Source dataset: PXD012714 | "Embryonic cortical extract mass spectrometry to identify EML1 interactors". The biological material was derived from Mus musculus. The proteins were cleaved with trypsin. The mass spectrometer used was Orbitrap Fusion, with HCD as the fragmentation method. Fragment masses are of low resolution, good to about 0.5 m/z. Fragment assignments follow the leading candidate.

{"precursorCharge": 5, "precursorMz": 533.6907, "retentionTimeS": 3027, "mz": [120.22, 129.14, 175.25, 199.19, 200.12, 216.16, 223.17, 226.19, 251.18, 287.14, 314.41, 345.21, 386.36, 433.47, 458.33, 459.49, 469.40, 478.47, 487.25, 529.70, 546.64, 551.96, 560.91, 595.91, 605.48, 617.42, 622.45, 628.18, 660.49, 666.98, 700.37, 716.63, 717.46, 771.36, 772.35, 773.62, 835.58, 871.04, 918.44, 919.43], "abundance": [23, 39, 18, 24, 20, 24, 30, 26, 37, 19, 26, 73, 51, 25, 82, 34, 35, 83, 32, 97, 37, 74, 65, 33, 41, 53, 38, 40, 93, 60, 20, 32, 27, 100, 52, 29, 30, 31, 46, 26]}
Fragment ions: 120.22 -> imm F | 129.14 -> y1-H2O | 199.19 -> a2 | 386.36 -> y6++ | 487.25 -> b9++ | 560.91 -> b10++ | 617.42 -> b11++ | 660.49 -> y17+++ | 666.98 -> y11++ or b12++ | 716.63 -> y12++ | 771.36 -> y6 | 772.35 -> y6 isotope | 918.44 -> y7 | 919.43 -> y7 isotope
Call: LLHQHGISSFLVTNAQFPEEIRK
Posterior probability: 90%
Mods: none; Monoisotopic mass: 2663.4184 Da; Mass error: -0.5 ppm; Intensity explained: 40%; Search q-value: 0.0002; From protein: S-adenosyl-L-methionine-dependent tRNA 4-demethylwyosine synthase TYW1 (Tyw1, Q8BJM7); Organism: Mus musculus; Neutral mass: 2663.417 Da; Residues the ladder does not order: L1-G6, I7-S9, V12-Q16, P18-K23